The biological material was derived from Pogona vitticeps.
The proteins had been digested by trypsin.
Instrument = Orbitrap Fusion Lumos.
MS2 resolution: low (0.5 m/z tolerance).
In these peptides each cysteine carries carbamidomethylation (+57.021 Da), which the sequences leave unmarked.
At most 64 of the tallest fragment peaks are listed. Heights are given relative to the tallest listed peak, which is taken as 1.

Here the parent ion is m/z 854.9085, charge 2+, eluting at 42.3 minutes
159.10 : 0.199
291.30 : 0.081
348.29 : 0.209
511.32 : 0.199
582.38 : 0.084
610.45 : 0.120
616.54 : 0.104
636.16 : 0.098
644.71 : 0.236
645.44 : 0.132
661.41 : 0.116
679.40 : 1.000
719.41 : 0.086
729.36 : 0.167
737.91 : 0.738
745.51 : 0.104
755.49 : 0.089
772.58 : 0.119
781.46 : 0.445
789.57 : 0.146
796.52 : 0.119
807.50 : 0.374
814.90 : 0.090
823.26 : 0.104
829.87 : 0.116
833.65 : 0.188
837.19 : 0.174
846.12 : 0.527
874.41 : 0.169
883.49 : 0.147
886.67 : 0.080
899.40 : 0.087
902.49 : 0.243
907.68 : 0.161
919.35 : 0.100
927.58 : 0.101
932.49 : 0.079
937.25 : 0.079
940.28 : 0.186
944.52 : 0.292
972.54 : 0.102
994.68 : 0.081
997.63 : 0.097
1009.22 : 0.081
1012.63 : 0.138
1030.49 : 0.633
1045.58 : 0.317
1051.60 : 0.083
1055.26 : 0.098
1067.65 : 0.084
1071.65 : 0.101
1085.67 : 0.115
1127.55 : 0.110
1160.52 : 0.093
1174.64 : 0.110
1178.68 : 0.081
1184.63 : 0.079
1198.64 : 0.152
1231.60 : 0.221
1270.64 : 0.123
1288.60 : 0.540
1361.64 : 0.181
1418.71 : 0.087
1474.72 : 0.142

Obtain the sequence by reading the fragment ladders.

The precursor has m/z 854.9085 and charge 2+, which gives a neutral mass of 1707.802 Da.

y ladder from the C-terminus, baseline water + proton = 19.018:
y? 291.30: +272.28 = an open gap
y? 348.29: +56.99 = G
y? 511.32: +163.03 = Y
y? 582.38: +71.06 = A
y? 679.40: +97.02 = P
y? 807.50: +128.10 = K/Q
y? 944.52: +137.02 = H
y? 1045.58: +101.06 = T
y? 1174.64: +129.06 = E
y? 1231.60: +56.96 = G
y? 1288.60: +57.00 = G
y? 1474.72: +186.12 = W
Delta mass, final y ion to intact peptide (MH+): 234.09 = a mass that would fit A + Y, or F + S, or H + P, or M(+15.99) + S

b ladder as read from the N-terminus, with a proton (1.007) as the base:
b? 902.49: +901.48 = an open gap
b? 1030.49: +128.00 = K/Q
b? 1127.55: +97.06 = P
b? 1198.64: +71.09 = A
b? 1361.64: +163.00 = Y
b? 1418.71: +57.07 = G
What remains between the final b ion and the whole peptide (MH+, less water)? 272.09 = an open gap

Reading, N- to C-terminus: [234.09 Da]WGGETH(K/Q)PAYG[272.28 Da] (unresolved stretches are given as masses).

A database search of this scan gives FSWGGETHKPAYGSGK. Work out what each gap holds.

234.09 Da is FS, whose residues add up to 234.100.
272.28 Da is SGK, whose residues add up to 272.148.
Total: 1707.801 Da calculated, 1707.802 Da from the precursor.

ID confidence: firm, 99%
Marked peaks:
ion	m/z
immonium W	159.10
y3	291.30
y4	348.29
y5	511.32
y6	582.38
y12^2	616.54
y7-H2O	661.41
y7	679.40
y14^2	737.91
y15^2	781.46
y8	807.50
p-H2O^2	846.12
a8	874.41
b8	902.49
y9	944.52
b9	1030.49
y10	1045.58
b10	1127.55
y11	1174.64
b11	1198.64
y12	1231.60
y13-H2O	1270.64
y13	1288.60
b12	1361.64
b13	1418.71
y14	1474.72